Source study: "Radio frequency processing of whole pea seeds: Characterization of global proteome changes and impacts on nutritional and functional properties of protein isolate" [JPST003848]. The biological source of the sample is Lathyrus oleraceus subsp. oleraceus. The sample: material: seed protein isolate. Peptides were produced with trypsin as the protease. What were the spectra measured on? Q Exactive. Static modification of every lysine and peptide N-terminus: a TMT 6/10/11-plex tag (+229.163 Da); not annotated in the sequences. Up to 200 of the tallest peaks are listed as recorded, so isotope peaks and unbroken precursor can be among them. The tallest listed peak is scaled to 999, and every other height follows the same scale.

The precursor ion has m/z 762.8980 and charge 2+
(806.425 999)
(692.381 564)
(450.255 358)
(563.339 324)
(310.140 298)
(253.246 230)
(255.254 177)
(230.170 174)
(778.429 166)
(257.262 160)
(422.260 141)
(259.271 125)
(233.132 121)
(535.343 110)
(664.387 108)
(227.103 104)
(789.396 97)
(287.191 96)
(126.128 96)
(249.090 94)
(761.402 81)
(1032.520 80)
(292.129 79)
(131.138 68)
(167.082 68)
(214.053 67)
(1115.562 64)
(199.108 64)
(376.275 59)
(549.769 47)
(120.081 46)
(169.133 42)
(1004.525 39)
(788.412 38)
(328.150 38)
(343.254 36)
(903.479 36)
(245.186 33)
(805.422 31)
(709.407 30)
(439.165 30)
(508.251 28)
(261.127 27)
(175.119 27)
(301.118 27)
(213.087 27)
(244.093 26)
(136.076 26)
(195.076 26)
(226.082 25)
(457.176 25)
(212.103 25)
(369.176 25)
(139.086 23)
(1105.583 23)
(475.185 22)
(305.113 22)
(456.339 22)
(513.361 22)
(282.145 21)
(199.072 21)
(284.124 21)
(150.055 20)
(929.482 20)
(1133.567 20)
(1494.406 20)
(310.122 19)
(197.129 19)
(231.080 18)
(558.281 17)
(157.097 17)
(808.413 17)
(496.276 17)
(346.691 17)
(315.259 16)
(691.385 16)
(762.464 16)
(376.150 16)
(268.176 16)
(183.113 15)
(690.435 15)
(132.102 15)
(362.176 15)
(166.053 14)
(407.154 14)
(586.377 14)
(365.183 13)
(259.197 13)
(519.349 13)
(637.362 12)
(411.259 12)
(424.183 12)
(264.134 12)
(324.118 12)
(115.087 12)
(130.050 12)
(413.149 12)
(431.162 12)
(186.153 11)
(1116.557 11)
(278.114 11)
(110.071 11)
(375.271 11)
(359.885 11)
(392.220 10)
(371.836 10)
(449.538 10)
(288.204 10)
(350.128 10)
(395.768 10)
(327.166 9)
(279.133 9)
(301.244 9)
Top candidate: GYIENPETM(ox)LL
Match confidence: 99%
Calculated monoisotopic mass: 1523.7744 Da
Matched intensity: 67%
Bonds covered: 10 of 10
Protein match: Acetyltransferase component of pyruvate dehydrogenase complex (KIW84_045811, A0A9D5AXP6)
Annotation:
y1: 132.102
y2: 245.186
y3: 392.220
b1: 287.191
b2: 450.255
b3: 563.339
b4: 692.381
b5: 806.425
b6: 903.479
b7: 1032.520
b8: 1133.567
b5-H2O: 788.412
b5-NH3: 789.396
b8-H2O: 1115.562
a1: 259.197
a2: 422.260
a3: 535.343
a4: 664.387
a5: 778.429
a7: 1004.525
internal PE-CO: 199.108
internal NP: 212.103
internal EN-H2O: 226.082
internal PE: 227.103
internal TM(ox)-H2O: 231.080
internal M(ox)L-CO: 233.132
internal EN: 244.093
internal TM(ox): 249.090
internal M(ox)L: 261.127
internal PET-H2O: 310.140
internal PET: 328.150
internal TM(ox)L: 362.176
internal PETM(ox): 475.185
imm. Y: 136.076
cleaved tag: 230.170
reporter: 126.128
reporter: 131.138
b8-H2O iso1: 1116.557